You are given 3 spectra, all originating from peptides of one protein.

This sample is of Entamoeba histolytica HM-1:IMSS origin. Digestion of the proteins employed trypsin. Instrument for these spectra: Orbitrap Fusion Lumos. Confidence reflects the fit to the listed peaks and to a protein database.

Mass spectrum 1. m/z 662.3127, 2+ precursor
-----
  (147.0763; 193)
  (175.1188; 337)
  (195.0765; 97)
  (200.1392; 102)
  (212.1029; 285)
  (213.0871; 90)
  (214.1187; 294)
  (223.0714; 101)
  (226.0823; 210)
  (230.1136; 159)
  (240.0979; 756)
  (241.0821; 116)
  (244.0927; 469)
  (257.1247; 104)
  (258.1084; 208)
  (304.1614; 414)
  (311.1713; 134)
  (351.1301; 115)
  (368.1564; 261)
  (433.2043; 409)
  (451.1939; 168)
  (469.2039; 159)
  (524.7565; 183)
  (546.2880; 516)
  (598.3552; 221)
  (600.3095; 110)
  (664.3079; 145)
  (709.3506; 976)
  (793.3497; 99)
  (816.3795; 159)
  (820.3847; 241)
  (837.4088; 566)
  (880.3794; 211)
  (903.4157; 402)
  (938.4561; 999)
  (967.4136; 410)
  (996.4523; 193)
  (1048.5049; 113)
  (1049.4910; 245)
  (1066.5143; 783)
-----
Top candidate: EQQTQYLEER
Posterior probability: 0.99
Marked peaks: 175.1188 -> y1; 304.1614 -> y2; 433.2043 -> y3; 546.2880 -> y4; 709.3506 -> y5; 837.4088 -> y6; 938.4561 -> y7; 1066.5143 -> y8; 258.1084 -> b2; 820.3847 -> y6-NH3; 1048.5049 -> y8-H2O; 1049.4910 -> y8-NH3; 524.7565 -> y8-H2O 2+; 240.0979 -> b2-H2O; 241.0821 -> b2-NH3; 368.1564 -> b3-H2O; 469.2039 -> b4-H2O; 230.1136 -> a2; 257.1247 -> QQ internal
Likely also present: ENISSEAM(+15.99)EAAR (2+), giving 244.0927 -> b2; 664.3079 -> y6; 793.3497 -> y7; 880.3794 -> y8; 967.4136 -> y9

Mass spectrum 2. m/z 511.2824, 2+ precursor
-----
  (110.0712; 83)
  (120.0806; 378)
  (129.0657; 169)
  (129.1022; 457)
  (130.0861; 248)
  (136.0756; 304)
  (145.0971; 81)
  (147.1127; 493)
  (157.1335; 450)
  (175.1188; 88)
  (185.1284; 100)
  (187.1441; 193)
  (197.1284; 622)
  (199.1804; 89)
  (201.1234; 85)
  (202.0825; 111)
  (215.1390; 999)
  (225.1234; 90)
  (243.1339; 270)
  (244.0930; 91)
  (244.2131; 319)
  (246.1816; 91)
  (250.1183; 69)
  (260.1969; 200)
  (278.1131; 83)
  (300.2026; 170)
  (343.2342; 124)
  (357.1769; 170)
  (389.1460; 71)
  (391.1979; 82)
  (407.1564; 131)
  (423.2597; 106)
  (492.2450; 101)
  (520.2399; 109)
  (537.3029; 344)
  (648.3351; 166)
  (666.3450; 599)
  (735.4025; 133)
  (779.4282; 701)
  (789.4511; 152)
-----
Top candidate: EILENYLK
Posterior probability: 0.99
Marked peaks: 147.1127 -> y1; 260.1969 -> y2; 423.2597 -> y3; 537.3029 -> y4; 666.3450 -> y5; 779.4282 -> y6; 243.1339 -> b2; 129.1022 -> y1-H2O; 130.0861 -> y1-NH3; 648.3351 -> y5-H2O; 225.1234 -> b2-H2O; 215.1390 -> a2; 244.0930 -> EN internal; 250.1183 -> NY-CO internal; 278.1131 -> NY internal; 357.1769 -> LEN internal; 389.1460 -> ENY-H2O internal; 391.1979 -> NYL internal; 407.1564 -> ENY internal; 520.2399 -> LENY internal; 136.0756 -> immonium Y

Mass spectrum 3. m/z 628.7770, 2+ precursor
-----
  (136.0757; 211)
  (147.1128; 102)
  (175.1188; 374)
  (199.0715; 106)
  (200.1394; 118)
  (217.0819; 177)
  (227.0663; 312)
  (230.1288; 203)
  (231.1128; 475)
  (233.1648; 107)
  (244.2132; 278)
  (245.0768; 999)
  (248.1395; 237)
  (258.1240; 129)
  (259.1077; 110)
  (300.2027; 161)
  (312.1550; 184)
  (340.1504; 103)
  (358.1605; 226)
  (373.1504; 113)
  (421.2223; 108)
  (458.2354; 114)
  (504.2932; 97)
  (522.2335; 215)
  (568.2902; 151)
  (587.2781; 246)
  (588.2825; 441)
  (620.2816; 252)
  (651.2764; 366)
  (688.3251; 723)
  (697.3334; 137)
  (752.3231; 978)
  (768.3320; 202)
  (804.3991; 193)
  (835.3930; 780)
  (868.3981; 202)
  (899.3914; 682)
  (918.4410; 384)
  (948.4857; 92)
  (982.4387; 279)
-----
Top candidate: EDIFTEEM(+15.99)AR
Posterior probability: 0.99
Marked peaks: 175.1188 -> y1; 522.2335 -> y4; 651.2764 -> y5; 752.3231 -> y6; 899.3914 -> y7; 245.0768 -> b2; 358.1605 -> b3; 458.2354 -> y4-CH4SO; 587.2781 -> y5-CH4SO; 688.3251 -> y6-CH4SO; 835.3930 -> y7-CH4SO; 227.0663 -> b2-H2O; 340.1504 -> b3-H2O; 217.0819 -> a2

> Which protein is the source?
non-specific serine/threonine protein kinase (EHI_068600, B1N2K6).

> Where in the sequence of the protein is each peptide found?
EQQTQYLEER (25-34), EILENYLK (39-46), EDIFTEEMAR (176-185).

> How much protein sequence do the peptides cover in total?
6% of the sequence (28 out of 467 residues).